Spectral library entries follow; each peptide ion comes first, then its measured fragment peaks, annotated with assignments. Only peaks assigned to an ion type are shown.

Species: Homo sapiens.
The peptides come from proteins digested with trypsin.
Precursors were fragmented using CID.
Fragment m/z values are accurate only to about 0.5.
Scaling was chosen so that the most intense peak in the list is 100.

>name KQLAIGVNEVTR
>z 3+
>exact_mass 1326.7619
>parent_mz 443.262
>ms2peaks
276.2;45 y2
309.8;70 y5++
356.0;77 b7++
375.3;65 y3
387.8;38 y7++
477.2;63 b9++
504.4;48 y4
554.3;59 b5
611.4;56 b6
618.4;100 y5
619.4;35 y5 isotope
710.4;34 b7
Match confidence: 99%

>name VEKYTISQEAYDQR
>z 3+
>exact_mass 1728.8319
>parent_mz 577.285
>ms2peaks
303.2;72 y2
418.2;37 y3
455.3;27 y7++
499.0;56 y8++
520.3;32 b4
539.9;100 b9++
652.3;78 y5
714.5;37 b12++
734.4;52 b6
751.6;60 y12++
781.3;53 y6
Match confidence: 99%

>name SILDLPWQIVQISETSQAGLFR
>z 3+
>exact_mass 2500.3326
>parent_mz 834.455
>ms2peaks
492.3;73 y4
542.4;57 b5
563.4;78 y5
564.4;31 y5 isotope
691.5;46 y6
718.5;44 y13++
761.5;39 y7-NH3
778.6;68 y7
779.6;39 y7 isotope
797.6;30 a7
879.6;55 y8
980.8;100 y17++
1005.6;36 b18++
1034.2;30 b19++
1037.2;38 y18++
1090.8;39 b20++
1094.8;32 y19++
1095.6;46 y10
1151.2;39 y20++
Match confidence: 99%

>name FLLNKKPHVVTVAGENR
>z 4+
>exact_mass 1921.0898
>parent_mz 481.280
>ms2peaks
273.8;44 y5++
289.1;9 y2
418.2;16 y3
459.9;31 b12+++
475.2;74 y4
476.2;22 y4 isotope
546.3;30 y5
547.3;11 y5 isotope
588.8;9 b10++
689.2;100 b12++
724.7;29 b13++
Match confidence: 99%